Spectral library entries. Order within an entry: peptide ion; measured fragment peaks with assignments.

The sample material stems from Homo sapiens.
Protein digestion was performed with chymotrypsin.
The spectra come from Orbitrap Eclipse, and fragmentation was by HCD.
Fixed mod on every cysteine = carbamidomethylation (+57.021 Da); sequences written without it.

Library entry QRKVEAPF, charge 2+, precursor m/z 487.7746
(120.081,9)[F immonium]  (129.102,42)  (132.102,7)  (133.043,7)  (136.076,9)  (141.102,4)
(165.055,4)  (166.086,6)[y1+]  (173.128,6)  (181.557,6)  (182.081,5)  (199.108,5)
(201.123,5)[internal VE-CO]  (223.108,4)  (227.103,8)  (229.118,4)[internal VE]  (240.135,5)  (263.139,100)[y2+]
(281.071,6)  (285.165,4)[b2+]  (287.099,4)  (291.198,4)  (298.097,21)  (305.196,6)
(310.636,4)  (319.148,5)  (334.177,5)[y3+]  (341.145,5)  (342.132,5)  (342.711,5)
(347.704,6)[b6-H2O++]  (355.719,4)  (361.204,5)  (369.718,11)  (382.727,4)  (391.238,23)
(396.230,5)  (396.724,7)[b7-NH3++]  (405.237,10)[b7++]  (409.131,4)  (426.156,13)  (472.242,6)
(478.769,6)[parent-H2O++]  (479.266,9)[parent-NH3++]  (512.333,5)[b4+]  (545.790,4)  (561.309,4)  (580.257,4)
(610.842,6)  (613.380,9)[a5+]  (623.364,4)[b5-H2O+]  (624.350,6)[b5-NH3+]  (630.214,6)  (638.375,5)
(641.375,45)[b5+]  (650.373,6)  (666.402,6)  (667.393,5)  (684.416,41)[a6+]  (694.399,10)[b6-H2O+]
(695.387,9)[b6-NH3+]  (712.411,67)[b6+]  (749.442,11)  (773.439,3)
Confidence: secure, 99%

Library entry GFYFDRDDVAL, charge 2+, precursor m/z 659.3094
(120.080,21)[F immonium]  (129.102,7)  (132.102,25)[y1+]  (136.075,51)[Y immonium]  (157.133,5)  (166.086,4)
(177.102,25)[a2+]  (181.565,6)  (182.081,3)  (197.128,5)  (201.123,3)  (203.139,29)[y2+]
(205.097,10)[b2+]  (207.112,3)  (215.139,3)  (216.097,3)  (231.149,3)  (259.144,3)
(283.144,5)  (345.144,4)  (345.194,4)  (368.162,4)[b3+]  (406.665,3)  (442.200,4)
(447.192,3)  (544.245,7)  (591.331,3)  (592.330,3)  (649.258,9)  (666.286,3)
(688.364,4)[y6+]  (748.325,3)  (759.439,3)  (760.456,3)  (786.359,3)[b6+]  (787.448,7)
(788.449,14)  (803.392,11)[y7+]  (812.321,16)  (819.367,7)  (829.352,7)  (873.542,4)
(892.450,3)  (900.529,4)  (901.536,7)  (911.391,11)  (943.569,3)  (944.576,6)
(950.459,32)[y8+]  (956.498,4)  (968.414,6)  (971.570,6)  (972.568,12)  (974.507,4)
(982.428,10)  (999.402,3)  (1016.412,100)[b8+]  (1023.481,4)  (1039.449,9)  (1087.481,10)[a9+]
(1113.522,28)[y9+]  (1115.481,40)[b9+]  (1158.521,12)[a10+]  (1186.516,23)[b10+]
Confidence: secure, 99%

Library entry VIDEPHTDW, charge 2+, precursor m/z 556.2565
(120.081,10)  (129.102,20)  (136.076,29)  (159.092,3)[W immonium]  (166.060,3)  (166.086,9)
(181.564,6)  (182.081,6)  (185.165,100)[a2+]  (188.071,10)  (199.181,9)  (201.124,5)[internal ID-CO]
(205.097,5)[y1+]  (207.124,7)[internal PH-CO]  (213.160,27)[b2+]  (216.098,25)  (217.082,3)[internal TD]  (229.118,5)[internal ID]
(229.155,35)  (235.119,33)[internal PH]  (235.144,5)  (239.114,4)[internal HT]  (242.150,4)  (244.165,7)
(245.077,4)[internal DE]  (249.160,5)  (263.139,8)  (277.155,4)  (295.166,3)  (328.188,4)[b3+]
(329.183,4)  (336.167,8)[internal PHT]  (337.116,3)  (342.239,3)  (345.145,24)  (354.142,3)[internal HTD]
(433.184,5)  (436.226,3)  (451.194,22)[internal PHTD]  (460.237,5)  (479.189,14)[internal DEPH]  (500.746,7)
(540.224,5)[y4-H2O+]  (558.232,13)[y4+]  (562.227,6)  (568.218,3)  (580.236,13)  (584.325,3)
(637.275,19)[y5-H2O+]  (655.284,53)[y5+]  (673.360,5)  (677.255,4)  (693.323,3)  (695.263,14)
(766.317,7)[y6-H2O+]  (784.327,5)[y6+]  (808.347,4)  (852.504,3)  (881.339,12)[y7-H2O+]  (886.473,25)
(899.352,35)[y7+]  (938.439,3)  (994.429,3)[y8-H2O+]  (1012.435,11)[y8+]
Confidence: secure, 99%